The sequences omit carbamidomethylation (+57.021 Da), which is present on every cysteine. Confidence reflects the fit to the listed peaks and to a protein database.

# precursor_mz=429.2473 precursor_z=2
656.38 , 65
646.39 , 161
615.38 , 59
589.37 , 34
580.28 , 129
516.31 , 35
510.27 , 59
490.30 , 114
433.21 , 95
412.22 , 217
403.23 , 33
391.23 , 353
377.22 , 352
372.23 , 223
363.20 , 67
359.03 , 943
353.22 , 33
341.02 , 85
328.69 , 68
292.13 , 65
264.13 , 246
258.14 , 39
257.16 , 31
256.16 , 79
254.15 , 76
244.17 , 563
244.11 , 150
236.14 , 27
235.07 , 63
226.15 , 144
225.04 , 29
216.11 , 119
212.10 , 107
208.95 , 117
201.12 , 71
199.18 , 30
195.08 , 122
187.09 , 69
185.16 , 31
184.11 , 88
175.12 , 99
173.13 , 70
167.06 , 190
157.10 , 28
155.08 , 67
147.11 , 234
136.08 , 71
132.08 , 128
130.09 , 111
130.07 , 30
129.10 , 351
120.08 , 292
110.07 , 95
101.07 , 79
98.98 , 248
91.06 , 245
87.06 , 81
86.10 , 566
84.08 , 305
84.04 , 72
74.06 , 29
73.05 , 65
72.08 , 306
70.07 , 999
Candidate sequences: {"NPGVVFPK": "firm, 99%"}
Formula: C41H64N10O10
Error: -0.7 ppm
Matched intensity: 47%
Backbone bonds with an ion: 7 of 7
Order taken from the database: none
Identified fragments: {"147.11": "y1", "244.17": "y2", "391.23": "y3", "490.30": "y4", "589.37": "y5", "646.39": "y6", "372.23": "y7^2", "212.10": "b2", "129.10": "y1-H2O", "130.09": "y1-NH3", "226.15": "y2-H2O", "195.08": "b2-NH3", "87.06": "a1", "184.11": "a2", "254.15": "internal PGV", "256.16": "internal GVV", "353.22": "internal PGVV", "70.07": "imm P", "72.08": "imm V", "84.08": "imm K-NH3", "120.08": "imm F"}

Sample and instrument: The biological source of the sample is Dreissena polymorpha. Protease for the digest: trypsin. Spectra were acquired on Q Exactive.